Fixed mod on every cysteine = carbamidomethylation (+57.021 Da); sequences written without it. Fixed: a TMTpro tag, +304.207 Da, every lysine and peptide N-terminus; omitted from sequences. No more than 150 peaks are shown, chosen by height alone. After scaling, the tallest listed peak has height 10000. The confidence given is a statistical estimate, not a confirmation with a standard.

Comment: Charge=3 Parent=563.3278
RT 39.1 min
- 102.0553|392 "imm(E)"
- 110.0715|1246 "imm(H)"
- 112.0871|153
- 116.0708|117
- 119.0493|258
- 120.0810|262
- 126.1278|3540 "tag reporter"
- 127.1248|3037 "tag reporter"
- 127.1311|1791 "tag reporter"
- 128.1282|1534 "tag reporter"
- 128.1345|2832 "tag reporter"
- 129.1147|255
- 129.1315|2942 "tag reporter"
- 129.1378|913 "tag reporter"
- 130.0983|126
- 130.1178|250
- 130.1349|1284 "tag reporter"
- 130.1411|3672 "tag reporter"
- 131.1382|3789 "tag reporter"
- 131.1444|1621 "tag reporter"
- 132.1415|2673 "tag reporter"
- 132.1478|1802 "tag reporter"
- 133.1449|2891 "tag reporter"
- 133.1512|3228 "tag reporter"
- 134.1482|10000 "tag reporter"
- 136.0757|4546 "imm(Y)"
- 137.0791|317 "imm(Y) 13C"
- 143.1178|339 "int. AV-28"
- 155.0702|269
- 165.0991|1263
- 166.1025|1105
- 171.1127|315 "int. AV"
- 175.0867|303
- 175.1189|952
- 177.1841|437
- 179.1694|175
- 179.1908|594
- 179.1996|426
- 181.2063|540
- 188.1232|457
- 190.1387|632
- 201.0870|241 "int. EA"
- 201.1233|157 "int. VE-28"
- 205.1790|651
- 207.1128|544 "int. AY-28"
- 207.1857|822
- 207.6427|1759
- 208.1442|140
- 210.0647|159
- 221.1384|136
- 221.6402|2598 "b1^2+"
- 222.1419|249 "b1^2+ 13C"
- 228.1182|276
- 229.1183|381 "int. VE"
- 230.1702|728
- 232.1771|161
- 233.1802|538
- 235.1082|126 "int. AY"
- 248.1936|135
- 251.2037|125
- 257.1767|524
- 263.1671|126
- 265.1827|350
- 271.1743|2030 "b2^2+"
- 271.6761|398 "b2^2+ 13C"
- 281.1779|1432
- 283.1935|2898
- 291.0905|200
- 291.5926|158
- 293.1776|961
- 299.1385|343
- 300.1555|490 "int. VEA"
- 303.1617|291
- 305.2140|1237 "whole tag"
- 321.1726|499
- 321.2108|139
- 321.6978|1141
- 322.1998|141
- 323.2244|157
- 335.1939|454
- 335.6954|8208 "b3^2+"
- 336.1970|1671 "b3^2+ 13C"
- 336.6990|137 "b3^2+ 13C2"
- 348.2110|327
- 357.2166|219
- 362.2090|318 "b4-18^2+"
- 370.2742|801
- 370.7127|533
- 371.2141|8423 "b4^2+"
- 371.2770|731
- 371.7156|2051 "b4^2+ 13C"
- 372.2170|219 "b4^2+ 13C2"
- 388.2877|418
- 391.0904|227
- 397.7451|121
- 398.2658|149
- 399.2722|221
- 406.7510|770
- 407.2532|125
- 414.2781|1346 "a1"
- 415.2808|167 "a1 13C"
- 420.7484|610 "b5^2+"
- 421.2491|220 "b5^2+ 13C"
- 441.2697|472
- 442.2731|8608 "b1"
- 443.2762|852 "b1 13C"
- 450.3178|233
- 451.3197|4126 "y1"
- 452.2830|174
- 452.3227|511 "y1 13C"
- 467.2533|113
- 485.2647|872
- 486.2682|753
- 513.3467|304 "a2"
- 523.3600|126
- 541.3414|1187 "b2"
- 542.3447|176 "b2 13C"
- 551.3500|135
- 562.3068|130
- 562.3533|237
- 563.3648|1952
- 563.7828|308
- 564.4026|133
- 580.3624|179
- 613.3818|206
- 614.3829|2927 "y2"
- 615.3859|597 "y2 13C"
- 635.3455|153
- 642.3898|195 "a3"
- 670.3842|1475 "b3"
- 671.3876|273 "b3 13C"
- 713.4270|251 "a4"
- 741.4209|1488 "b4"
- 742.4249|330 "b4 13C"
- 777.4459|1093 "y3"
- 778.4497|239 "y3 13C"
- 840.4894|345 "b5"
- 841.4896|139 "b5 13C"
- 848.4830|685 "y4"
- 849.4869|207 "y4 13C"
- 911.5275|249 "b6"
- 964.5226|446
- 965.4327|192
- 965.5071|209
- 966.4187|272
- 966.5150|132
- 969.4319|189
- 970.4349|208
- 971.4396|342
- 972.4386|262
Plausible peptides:
- HVEAVAYYK (high)
Mods: only the fixed ones
Calculated monoisotopic mass: 1686.9590 Da
Cleavages seen: 8 of 8
From protein: Small glutamine-rich tetratricopeptide repeat-containing protein alpha (SGTA, O43765)
Position in protein: 175-183

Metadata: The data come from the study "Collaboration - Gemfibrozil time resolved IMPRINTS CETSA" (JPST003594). Material from Homo sapiens was analysed. Sample details: strain: PC3; fraction: 12. Protease for the digest: trypsin. The spectra come from Q Exactive, and fragmentation was by HCD.